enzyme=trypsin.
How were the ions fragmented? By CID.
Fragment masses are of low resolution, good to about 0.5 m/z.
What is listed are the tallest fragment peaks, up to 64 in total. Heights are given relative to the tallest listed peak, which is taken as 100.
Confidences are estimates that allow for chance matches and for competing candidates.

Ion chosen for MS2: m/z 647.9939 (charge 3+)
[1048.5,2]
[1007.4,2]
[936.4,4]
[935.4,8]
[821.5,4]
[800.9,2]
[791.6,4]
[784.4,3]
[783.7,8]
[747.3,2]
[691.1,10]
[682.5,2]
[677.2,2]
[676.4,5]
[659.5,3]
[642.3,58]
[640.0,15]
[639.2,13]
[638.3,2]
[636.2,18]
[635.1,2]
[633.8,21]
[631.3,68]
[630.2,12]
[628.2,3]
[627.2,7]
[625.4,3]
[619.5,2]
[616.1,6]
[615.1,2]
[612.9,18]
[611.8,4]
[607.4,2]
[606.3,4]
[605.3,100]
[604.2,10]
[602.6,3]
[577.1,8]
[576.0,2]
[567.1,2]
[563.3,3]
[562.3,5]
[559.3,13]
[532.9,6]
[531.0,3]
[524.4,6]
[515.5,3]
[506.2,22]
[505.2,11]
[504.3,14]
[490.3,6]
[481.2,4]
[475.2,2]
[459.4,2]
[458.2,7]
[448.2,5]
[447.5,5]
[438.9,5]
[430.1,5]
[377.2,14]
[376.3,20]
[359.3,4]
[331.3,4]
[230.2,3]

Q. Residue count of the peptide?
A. 15 residues.

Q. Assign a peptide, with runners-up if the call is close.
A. (+229.16)-NHGPDSGIGSDNGEK(+229.16)
Confidence: 99%

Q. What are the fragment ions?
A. 376.3 is y1+; 562.3 is y3+; 676.4 is y4+; 935.4 is y7+; 1048.5 is y8+; 481.2 is b2+; 1007.4 is b8+; 504.3 is b8++; 532.9 is b9++; 633.8 is b11++; 691.1 is b12++; 783.7 is b14++; 642.3 is precursor-H2O+++; 677.2 is y4+ M+1; 936.4 is y7+ M+1